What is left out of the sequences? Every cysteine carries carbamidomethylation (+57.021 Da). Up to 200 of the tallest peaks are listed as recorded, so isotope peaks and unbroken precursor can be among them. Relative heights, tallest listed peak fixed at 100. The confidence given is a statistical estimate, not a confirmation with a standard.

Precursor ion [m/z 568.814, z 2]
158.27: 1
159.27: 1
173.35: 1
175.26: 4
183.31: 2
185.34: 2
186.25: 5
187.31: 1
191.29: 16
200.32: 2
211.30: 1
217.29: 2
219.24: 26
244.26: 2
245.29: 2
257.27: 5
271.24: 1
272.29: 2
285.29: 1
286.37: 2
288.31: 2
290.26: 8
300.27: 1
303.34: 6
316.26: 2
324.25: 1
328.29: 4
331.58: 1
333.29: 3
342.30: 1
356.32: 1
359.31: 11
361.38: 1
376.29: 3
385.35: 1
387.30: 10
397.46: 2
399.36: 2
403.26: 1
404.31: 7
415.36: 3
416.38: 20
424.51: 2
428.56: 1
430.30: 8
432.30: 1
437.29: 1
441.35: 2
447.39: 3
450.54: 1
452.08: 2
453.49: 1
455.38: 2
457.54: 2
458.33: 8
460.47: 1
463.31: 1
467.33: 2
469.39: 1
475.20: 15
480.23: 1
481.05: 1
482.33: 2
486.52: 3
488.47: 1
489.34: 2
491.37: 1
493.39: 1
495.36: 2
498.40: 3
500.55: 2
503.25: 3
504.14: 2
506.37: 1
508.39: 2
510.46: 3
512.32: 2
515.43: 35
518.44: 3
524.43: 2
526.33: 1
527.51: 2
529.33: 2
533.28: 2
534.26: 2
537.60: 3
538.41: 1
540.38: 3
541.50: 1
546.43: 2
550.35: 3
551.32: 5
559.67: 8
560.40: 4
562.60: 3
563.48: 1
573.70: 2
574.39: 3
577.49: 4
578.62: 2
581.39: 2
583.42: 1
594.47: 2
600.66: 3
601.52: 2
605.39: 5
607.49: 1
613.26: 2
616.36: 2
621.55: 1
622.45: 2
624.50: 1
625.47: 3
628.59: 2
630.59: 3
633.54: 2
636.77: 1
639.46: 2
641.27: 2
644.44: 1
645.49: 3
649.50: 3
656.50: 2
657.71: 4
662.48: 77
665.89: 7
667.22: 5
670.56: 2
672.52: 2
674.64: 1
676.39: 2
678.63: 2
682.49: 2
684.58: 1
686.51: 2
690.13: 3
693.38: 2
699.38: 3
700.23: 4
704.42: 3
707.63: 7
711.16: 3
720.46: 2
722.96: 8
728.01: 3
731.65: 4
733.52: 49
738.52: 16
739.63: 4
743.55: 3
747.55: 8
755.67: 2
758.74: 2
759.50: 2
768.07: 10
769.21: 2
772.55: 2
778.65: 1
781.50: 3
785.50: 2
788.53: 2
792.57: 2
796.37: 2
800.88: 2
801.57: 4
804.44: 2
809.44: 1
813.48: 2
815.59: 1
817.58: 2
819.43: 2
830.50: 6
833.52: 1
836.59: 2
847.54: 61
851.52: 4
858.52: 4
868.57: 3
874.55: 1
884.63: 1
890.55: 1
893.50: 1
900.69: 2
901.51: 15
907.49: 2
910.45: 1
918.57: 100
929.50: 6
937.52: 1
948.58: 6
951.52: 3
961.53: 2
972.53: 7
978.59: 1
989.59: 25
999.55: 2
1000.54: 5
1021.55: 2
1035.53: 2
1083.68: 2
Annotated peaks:
918.57	y8
662.48	y5
847.54	y7
733.52	y6
515.43	y4
219.24	b2
989.59	y9
416.38	y3
191.29	a2
475.20	b5
901.51	y8-NH3
387.30	b4-NH3
559.67	p-H2O++
290.26	b3
458.33	b5-NH3
404.31	b4
303.34	y2
830.50	y7-NH3
605.39	b6-NH3
175.26	y1
704.42	b7-NH3
376.29	a4
645.49	y5-NH3
498.40	y4-NH3
622.45	b6
399.36	y3-NH3
Interpretation: FAANAFVIQR, 0.99
Modified residues: none
Chemical formula: C53H81N15O13
Calculated monoisotopic mass: 1135.6138 Da
Intensity explained: 55%
Observed mass: 1135.613 Da
Residues whose order the peaks leave open: none

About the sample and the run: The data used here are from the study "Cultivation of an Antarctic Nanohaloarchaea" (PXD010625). Cell pellet bead-beaten in RIPA buffer; proteins separated on 3-8% Tris-acetate gel, silver-stained, sliced by size range, reduced, alkylated, trypsin-digested in gel; nanoLC-MS/MS on Orbitrap Fusion Lumos. Sample conditions: run type: fraction series; organism: Candidatus Nanohaloarchaeum antarcticus with Halorubrum lacusprofundi (enrichment co-culture); material: cells (whole cell protein extract); extract: SDS-PAGE gel slice, in-gel trypsin digest; fraction: gel slice below 52 kDa. Proteolysis: trypsin. Measurements were performed with Orbitrap Fusion Lumos as the instrument. Fragments were measured at unit resolution, so match them within 0.5 m/z.